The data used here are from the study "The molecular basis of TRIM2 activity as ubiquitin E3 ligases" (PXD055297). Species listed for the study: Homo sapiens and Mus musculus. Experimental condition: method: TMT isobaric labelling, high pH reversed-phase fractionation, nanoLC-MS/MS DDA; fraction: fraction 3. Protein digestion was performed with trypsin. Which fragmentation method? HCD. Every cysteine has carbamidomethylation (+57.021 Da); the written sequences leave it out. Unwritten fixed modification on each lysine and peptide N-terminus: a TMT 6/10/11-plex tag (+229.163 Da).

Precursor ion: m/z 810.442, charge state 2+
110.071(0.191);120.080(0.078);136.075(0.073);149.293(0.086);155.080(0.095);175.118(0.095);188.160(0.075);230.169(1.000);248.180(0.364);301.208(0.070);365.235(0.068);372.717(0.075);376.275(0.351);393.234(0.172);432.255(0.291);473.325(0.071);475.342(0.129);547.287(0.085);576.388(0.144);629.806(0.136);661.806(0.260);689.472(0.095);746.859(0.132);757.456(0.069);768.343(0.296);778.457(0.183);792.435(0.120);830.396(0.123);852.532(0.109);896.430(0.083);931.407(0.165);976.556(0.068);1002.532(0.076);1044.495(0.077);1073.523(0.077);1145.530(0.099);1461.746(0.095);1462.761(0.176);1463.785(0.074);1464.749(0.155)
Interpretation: YMEDYLTVK
Assignment confidence: high, 99%
Calculated monoisotopic mass: 1618.8682 Da
Backbone bonds with an ion: 6 of 8
Precursor neutral mass: 1618.869 Da
Residues the ladder does not order: M2-D4
Peak assignments: 230.17 tag ion | 376.28 y1 | 768.34 b4 | 393.23 b1 | 931.41 b5 | 576.39 y3 | 475.34 y2 | 852.53 y5 | 1145.53 b7 | 689.47 y4 | 1044.50 b6 | 136.08 imm Y | 365.24 a1